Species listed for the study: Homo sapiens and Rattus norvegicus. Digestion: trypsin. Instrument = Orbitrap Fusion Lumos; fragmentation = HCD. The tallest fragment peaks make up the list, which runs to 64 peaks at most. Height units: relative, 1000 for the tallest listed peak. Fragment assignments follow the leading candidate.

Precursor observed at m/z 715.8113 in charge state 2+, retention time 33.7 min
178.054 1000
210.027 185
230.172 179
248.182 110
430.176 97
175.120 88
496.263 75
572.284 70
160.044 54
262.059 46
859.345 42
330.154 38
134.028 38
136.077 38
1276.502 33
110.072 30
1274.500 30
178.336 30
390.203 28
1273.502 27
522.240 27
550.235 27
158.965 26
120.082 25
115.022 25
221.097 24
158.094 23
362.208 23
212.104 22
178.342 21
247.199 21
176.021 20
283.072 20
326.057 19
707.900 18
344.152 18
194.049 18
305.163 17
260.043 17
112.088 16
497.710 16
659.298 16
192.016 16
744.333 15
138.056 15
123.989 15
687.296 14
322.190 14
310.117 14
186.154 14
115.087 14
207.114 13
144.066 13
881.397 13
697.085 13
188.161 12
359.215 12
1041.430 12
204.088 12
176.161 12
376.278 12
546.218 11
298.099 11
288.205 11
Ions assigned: y_1 +R = 175.120 | y_2 +F = 322.190 | y_4 +YS = 572.284 | y_6 +GD = 744.333 | y_7 +H = 881.397 | y_8 +C[Carbamidomethyl] = 1041.430 | b_1 +[TMT6plex]-C[Carbamidomethyl] = 390.203 | b_2 +C[Carbamidomethyl] = 550.235 | b_3 +H = 687.296 | b_5 +GD = 859.345 | b_5++ = 430.176 | y_1-NH3 = 158.094 | y_2-NH3 = 305.163 | b_7-H2O++ = 546.218 | a_1 = 362.208 | a_2 = 522.240 | a_3 = 659.298 | int HGD = 310.117 | imm H = 110.072 | imm R-NH3 = 112.088 | imm F = 120.082 | imm Y = 136.077 | intact tag = 230.172
Candidates: {"[TMT6plex]-C[Carbamidomethyl]C[Carbamidomethyl]HGDYSFR": "99%"}
Modifications: a TMT 6/10/11-plex tag on the N-terminus, carbamidomethylation on C1 and carbamidomethylation on C2
Elemental formula: C57[13C]4H88N17[15N]O18S2
Intensity explained: 28%
Cleavages seen: 6 of 8
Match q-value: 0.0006
Protein match: Complement C1q tumor necrosis factor-related protein 3 (C1QTNF3, Q9BXJ4)
Protein's organism: Homo sapiens
Precursor neutral mass: 1429.608 Da
Order taken from the database: G4-D5, Y6-S7